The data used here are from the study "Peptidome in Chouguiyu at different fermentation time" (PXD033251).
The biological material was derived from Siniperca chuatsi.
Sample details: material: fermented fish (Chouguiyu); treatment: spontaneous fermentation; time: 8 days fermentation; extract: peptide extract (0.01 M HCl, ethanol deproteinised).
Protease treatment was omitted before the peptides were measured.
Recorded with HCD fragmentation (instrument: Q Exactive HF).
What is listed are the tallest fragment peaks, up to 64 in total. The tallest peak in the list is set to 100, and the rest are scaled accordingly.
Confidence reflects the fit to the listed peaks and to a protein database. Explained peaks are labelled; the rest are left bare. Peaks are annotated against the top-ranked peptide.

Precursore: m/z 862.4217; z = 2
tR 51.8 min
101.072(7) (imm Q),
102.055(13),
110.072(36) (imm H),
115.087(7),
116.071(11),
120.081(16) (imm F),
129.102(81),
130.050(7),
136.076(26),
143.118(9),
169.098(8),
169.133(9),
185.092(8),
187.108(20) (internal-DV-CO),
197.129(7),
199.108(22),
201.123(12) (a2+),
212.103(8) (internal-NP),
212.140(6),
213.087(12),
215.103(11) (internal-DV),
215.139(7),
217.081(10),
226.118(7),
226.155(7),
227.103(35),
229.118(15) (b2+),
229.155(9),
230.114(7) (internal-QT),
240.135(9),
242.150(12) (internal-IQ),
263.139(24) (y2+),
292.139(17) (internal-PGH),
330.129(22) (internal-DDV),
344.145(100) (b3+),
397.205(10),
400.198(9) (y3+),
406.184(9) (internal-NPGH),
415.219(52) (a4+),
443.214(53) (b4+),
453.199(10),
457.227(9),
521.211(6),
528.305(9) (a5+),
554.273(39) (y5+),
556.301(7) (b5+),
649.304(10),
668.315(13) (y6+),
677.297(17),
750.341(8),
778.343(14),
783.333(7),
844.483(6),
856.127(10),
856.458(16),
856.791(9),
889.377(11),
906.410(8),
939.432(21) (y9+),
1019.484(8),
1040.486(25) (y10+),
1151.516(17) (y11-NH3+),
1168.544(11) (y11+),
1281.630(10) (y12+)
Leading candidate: LDDVIQTGVDNPGHPF (99%)
PTMs: none
Monoisotopic mass: 1722.8213 Da
Precursor error: +4.4 ppm
Intensity explained: 55%
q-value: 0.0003
Protein: creatine kinase (C7ASM1)
Position in protein: 53-68
Order not fixed by the main ion series: L1-D2, G8-D10, P12-G13, P15-F16